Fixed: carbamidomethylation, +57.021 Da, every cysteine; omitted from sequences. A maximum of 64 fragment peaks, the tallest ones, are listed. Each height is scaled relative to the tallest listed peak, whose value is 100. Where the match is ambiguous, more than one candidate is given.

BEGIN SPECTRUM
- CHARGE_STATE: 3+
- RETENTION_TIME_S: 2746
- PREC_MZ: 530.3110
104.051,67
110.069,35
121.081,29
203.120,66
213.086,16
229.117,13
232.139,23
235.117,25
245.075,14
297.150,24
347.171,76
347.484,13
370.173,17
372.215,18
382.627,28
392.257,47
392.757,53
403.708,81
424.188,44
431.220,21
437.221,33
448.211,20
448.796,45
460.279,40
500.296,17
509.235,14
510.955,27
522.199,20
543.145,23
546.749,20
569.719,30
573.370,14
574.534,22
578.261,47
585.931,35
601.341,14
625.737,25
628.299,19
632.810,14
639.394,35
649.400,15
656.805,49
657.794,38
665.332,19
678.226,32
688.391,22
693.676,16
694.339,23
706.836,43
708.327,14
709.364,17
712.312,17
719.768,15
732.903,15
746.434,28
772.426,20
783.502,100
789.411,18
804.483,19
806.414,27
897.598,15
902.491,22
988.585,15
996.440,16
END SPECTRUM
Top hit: no peptide assigned

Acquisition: Derived from Homo sapiens. The sample was digested using trypsin. The data come from 6550 iFunnel Q-TOF LC/MS.